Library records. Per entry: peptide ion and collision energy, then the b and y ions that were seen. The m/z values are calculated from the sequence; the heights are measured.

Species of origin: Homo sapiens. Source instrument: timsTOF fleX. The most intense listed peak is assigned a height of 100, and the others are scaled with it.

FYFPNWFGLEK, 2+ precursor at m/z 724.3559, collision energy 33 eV
311.139	20	b2
446.261	14	y4
458.207	26	b3
593.329	20	y5
669.303	15	b5
779.409	46	y6
855.382	27	b6
893.452	32	y7
990.504	100	y8
1002.451	11	b7
1137.573	41	y9
1300.636	24	y10

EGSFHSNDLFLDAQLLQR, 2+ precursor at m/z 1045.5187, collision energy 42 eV
645.263	19	b6
728.441	85	y6
843.468	96	y7
956.552	62	y8
1103.621	100	y9
1134.485	83	b10

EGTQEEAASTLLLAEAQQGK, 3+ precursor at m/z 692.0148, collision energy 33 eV
460.251	54	y4
531.289	62	y5
535.814	72	y10++
660.331	83	y6
731.368	100	y7
816.337	38	b8
844.452	59	y8
957.536	79	y9
1004.417	42	b10
1117.501	38	b11
1171.668	8	y11
1230.585	22	b12
1258.700	42	y12

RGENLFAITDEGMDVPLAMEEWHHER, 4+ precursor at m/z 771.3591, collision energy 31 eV
304.162	46	y2
394.706	85	b7++
441.220	57	y3
501.772	72	b9++
559.285	100	b10++
570.299	45	b5
652.318	59	b12++
717.368	45	b6
717.833	57	y11++
767.367	55	y12++
775.351	40	b14++
788.405	48	b7
824.880	35	y13++
890.401	71	y14++
901.489	91	b8
918.911	49	y15++
983.433	59	y16++
1002.537	44	b9
1091.470	45	y18++
1246.606	26	b11

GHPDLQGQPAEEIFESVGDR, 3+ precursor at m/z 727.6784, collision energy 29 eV
290.146	47	y2
347.167	57	y3
405.193	22	y7++
407.167	33	b4
417.199	30	b8++
446.236	21	y4
461.735	44	y8++
465.725	47	b9++
501.244	28	b10++
520.251	22	b5
533.268	38	y5
565.765	63	b11++
590.778	21	y10++
630.286	65	b12++
648.310	20	b6
662.310	33	y6
674.823	51	y12++
686.828	72	b13++
705.331	8	b7
760.362	40	b14++
809.379	71	y7
824.884	43	b15++
833.390	100	b8
868.400	24	b16++
917.934	37	b17++
922.463	50	y8
945.447	4	y17++
946.445	13	b18++
1001.480	5	b10
1003.958	16	b19++
1051.505	48	y9
1130.522	19	b11
1180.548	31	y10
1251.585	18	y11
1259.565	8	b12
1348.638	4	y12